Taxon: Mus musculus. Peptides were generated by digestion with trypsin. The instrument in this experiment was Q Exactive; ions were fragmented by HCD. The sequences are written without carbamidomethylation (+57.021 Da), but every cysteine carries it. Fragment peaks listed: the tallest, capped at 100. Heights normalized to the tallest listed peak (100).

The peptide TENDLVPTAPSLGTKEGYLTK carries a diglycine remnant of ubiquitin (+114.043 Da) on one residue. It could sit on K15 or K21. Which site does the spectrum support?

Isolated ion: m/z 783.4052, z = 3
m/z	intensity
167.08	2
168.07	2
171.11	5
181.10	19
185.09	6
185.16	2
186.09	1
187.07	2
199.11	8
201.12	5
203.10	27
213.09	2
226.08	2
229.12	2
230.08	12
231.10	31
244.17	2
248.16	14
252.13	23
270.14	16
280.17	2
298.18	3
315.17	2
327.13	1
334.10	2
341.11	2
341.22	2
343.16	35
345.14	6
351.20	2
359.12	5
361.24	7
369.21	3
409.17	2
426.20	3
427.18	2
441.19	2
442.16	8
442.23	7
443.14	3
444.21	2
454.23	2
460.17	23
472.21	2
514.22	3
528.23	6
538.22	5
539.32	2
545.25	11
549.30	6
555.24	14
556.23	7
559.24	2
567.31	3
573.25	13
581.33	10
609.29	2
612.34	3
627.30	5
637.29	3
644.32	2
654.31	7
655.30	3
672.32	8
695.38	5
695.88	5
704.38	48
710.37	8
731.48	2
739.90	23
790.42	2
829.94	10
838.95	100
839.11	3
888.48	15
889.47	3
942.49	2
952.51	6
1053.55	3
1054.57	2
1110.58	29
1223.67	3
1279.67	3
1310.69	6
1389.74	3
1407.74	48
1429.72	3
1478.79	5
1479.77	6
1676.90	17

Compatible with y2 at 248.16, y5 at 581.33 and y6 at 710.37: K15. Not compatible: K21. K15 is the site: TENDLVPTAPSLGTK(gg)EGYLTK.

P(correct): 99%
Assignments: 248.16 [y2], 361.24 [y3], 581.33 [y5], 710.37 [y6], 952.51 [y7], 1053.55 [y8], 1110.58 [y9], 1223.67 [y10], 612.34 [y10++], 1310.69 [y11], 1407.74 [y12], 704.38 [y12++], 1478.79 [y13], 739.90 [y13++], 790.42 [y14++], 1676.90 [y15], 838.95 [y15++], 888.48 [y16++], 231.10 [b2], 345.14 [b3], 460.17 [b4], 573.25 [b5], 672.32 [b6], 1389.74 [y12-H2O], 695.38 [y12-H2O++], 695.88 [y12-NH3++], 829.94 [y15-H2O++], 213.09 [b2-H2O], 327.13 [b3-H2O], 442.16 [b4-H2O], 443.14 [b4-NH3], 555.24 [b5-H2O], 556.23 [b5-NH3], 654.31 [b6-H2O], 655.30 [b6-NH3], 203.10 [a2], 644.32 [a6], 167.08 [internal PS-H2O], 171.11 [internal LG], 181.10 [internal PT-H2O], 185.09 [internal PS], 187.07 [internal EG], 199.11 [internal PT], 201.12 [internal SL], 229.12 [internal DL], 230.08 [internal ND], 252.13 [internal PTA-H2O], 270.14 [internal PTA], 280.17 [internal VPT-H2O], 298.18 [internal VPT], 341.11 [internal END-H2O], 343.16 [internal NDL], 359.12 [internal END], 369.21 [internal VPTA], 442.23 [internal NDLV], 454.23 [internal PTAPS], 472.21 [internal ENDL], 567.31 [internal PTAPSL]